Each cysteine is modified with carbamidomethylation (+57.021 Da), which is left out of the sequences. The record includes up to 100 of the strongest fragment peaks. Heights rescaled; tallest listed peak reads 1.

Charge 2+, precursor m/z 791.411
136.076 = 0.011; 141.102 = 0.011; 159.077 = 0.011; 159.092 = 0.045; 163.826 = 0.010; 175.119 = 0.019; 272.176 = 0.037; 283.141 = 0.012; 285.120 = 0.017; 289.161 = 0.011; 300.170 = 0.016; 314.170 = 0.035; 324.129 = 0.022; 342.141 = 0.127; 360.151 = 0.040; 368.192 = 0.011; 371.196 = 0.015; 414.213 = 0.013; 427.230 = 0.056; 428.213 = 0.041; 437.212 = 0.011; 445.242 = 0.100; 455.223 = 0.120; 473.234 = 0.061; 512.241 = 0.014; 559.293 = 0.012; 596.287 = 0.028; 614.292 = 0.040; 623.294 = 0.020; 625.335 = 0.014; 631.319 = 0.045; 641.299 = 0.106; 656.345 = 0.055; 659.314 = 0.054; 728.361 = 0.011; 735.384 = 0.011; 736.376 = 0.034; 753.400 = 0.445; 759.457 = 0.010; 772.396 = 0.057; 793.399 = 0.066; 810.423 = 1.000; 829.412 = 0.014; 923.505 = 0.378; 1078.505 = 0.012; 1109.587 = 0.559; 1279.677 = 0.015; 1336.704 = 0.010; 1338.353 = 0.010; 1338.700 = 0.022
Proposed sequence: SGTGGIWIGPPGNVNR (firm)
Modifications: none
Intensity explained: 89%
Backbone bonds with an ion: 11 of 15
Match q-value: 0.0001
Organism: Verticillium dahliae
Order not fixed by the main ion series: S1-T3, G12-V14
Fragment annotation: 159.077 -> internal GT | 159.092 -> immonium W | 175.119 -> y1 | 272.176 -> internal IW-CO | 285.120 -> b4-H2O | 289.161 -> y2 | 300.170 -> internal IW | 342.141 -> b5-H2O | 360.151 -> b5 | 368.192 -> internal PGNV | 414.213 -> internal GGIW | 445.242 -> a6 | 455.223 -> b6-H2O | 473.234 -> b6 | 559.293 -> y5 | 631.319 -> a7 | 641.299 -> b7-H2O | 656.345 -> y6 | 659.314 -> b7 | 736.376 -> y7-NH3 | 753.400 -> y7 | 772.396 -> b8 | 793.399 -> y8-NH3 | 810.423 -> y8 | 829.412 -> b9 | 923.505 -> y9 | 1109.587 -> y10 | 1279.677 -> y12 | 1336.704 -> y13

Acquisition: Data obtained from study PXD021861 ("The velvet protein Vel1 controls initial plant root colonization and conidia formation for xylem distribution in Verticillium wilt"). Sample source (organism): Verticillium dahliae JR2. The sample: strain: JR2; material: mycelium; medium: potato dextrose medium; time: 72 h growth; extract: GFP-Trap affinity pull-down. Protease used: trypsin. Data acquired on Q Exactive HF. Fragments with a clear isotope pattern were recalculated as singly charged ions.